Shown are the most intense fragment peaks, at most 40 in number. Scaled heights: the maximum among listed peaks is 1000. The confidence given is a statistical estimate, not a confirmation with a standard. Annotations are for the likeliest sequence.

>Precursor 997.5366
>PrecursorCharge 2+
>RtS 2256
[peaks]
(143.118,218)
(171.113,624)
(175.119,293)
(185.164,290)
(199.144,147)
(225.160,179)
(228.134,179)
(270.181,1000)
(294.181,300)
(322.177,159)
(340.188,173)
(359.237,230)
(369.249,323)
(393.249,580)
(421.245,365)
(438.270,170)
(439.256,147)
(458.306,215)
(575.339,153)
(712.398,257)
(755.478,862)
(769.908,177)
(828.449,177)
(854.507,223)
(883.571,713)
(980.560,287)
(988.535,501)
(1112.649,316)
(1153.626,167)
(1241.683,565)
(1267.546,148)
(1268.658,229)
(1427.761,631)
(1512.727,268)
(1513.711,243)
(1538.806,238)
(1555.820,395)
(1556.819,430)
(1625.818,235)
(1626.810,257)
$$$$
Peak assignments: {"y1": 175.119, "y3": 359.237, "y4": 458.306, "y7": 755.478, "y8": 883.571, "y10": 1112.649, "y11": 1241.683, "y12": 1427.761, "y13": 1555.820, "b3": 340.188, "b4": 439.256, "y13-NH3": 1538.806, "y13-NH3^2+": 769.908, "b3-H2O": 322.177, "b4-H2O": 421.245, "p-H2O^2+": 988.535, "int(VA-CO)": 143.118, "int(VA)": 171.113, "int(VV)": 199.144, "int(VQ)": 228.134, "int(VVA)": 270.181, "int(PLVQ)": 438.270, "y13 isotope": 1556.819}
Sequence: EPLVQWENDKPTVVALR
Probability correct: 99%
Monoisotopic mass: 1993.0633 Da | Precursor mass error: -2.3 ppm | Measured neutral mass: 1993.059 Da

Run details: Proteins were digested with trypsin. Instrument for these spectra: Q Exactive.